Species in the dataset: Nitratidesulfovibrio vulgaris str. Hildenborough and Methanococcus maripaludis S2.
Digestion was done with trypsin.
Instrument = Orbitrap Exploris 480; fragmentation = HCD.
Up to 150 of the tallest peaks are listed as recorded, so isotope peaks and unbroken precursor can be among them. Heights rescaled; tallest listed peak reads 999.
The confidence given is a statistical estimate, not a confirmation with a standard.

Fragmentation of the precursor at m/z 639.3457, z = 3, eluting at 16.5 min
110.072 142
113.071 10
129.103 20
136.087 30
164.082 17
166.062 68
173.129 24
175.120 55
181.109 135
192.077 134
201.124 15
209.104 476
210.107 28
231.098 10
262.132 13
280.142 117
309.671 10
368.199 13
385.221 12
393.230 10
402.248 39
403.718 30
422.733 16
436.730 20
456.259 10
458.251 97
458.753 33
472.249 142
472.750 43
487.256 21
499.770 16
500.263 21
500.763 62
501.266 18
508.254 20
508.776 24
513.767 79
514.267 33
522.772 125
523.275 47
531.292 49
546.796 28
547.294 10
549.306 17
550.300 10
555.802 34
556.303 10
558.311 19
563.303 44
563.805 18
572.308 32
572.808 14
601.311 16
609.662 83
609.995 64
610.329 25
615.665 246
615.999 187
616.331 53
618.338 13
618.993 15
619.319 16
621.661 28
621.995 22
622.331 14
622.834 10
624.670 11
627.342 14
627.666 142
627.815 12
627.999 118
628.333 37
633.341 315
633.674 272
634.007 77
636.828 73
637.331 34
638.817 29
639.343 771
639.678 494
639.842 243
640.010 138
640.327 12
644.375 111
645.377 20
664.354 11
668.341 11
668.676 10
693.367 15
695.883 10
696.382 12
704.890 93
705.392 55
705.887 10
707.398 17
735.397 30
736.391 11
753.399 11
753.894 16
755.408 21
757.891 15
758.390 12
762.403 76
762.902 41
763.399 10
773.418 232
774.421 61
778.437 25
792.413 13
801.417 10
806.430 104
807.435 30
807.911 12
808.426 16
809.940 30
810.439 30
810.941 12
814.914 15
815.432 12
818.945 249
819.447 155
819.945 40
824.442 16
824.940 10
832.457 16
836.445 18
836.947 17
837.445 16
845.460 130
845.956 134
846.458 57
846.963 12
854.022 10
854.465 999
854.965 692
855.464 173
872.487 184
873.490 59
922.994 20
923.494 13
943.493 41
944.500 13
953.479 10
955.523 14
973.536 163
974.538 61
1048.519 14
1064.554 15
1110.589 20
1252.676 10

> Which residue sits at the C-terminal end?
R, that is, arginine.

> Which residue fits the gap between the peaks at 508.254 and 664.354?
The two peaks differ by 156.100; this matches arginine (R), residue mass 156.101.

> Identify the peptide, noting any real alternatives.
AHAIDRAAHTVEIENLR
Confidence: 0.99

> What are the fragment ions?
imm(H)	110.072
internal TV-CO	173.129
y_1	175.120
a_2	181.109
internal TV	201.124
b_2	209.104
b_2+i	210.107
b_3-H2O	262.132
b_3	280.142
b_7(2+)	368.199
y_3-NH3	385.221
b_4	393.230
y_3	402.248
b_8(2+)	403.718
internal AIDR	456.259
b_9(2+)	472.249
b_9(2+)+i	472.750
b_5	508.254
b_10-H2O(2+)	513.767
b_10-H2O(2+)+i	514.267
b_10(2+)	522.772
b_10(2+)+i	523.275
y_4	531.292
y_9-H2O(2+)	546.796
y_9-H2O(2+)+i	547.294
y_9(2+)	555.802
y_9(2+)+i	556.303
b_11-H2O(2+)	563.303
b_11-H2O(2+)+i	563.805
b_11(2+)	572.308
b_11(2+)+i	572.808
y_16(3+)	615.665
y_16(3+)+i	615.999
y_16(3+)+2i	616.331
parent-H2O(3+)	633.341
parent-H2O(3+)+i	633.674
parent-H2O(3+)+2i	634.007
b_12(2+)	636.828
b_12(2+)+i	637.331
parent(3+)	639.343
parent(3+)+i	639.678
parent(3+)+2i	640.010
y_5	644.375
y_5+i	645.377
b_6	664.354
b_13(2+)	693.367
y_12-H2O(2+)	695.883
y_12-NH3(2+)	696.382
y_12(2+)	704.890
y_12(2+)+i	705.392
y_12(2+)+2i	705.887
a_7	707.398
b_7	735.397
y_13-H2O(2+)	753.399
y_13-NH3(2+)	753.894
y_6-H2O	755.408
b_14(2+)	757.891
b_14(2+)+i	758.390
y_13(2+)	762.403
y_13(2+)+i	762.902
y_13(2+)+2i	763.399
y_6	773.418
y_6+i	774.421
a_8	778.437
b_8	806.430
b_8+i	807.435
y_14-H2O(2+)	809.940
y_14-H2O(2+)+i	810.439
y_14-H2O(2+)+2i	810.941
b_15(2+)	814.914
y_14(2+)	818.945
y_14(2+)+i	819.447
y_14(2+)+2i	819.945
y_15-H2O(2+)	845.460
y_15-H2O(2+)+i	845.956
y_15-H2O(2+)+2i	846.458
y_15-H2O(2+)+3i	846.963
y_15(2+)	854.465
y_15(2+)+i	854.965
y_15(2+)+2i	855.464
y_7	872.487
y_7+i	873.490
y_16(2+)	922.994
y_16(2+)+i	923.494
b_9	943.493
b_9+i	944.500
y_8-H2O	955.523
y_8	973.536
y_8+i	974.538
y_9	1110.589
y_11	1252.676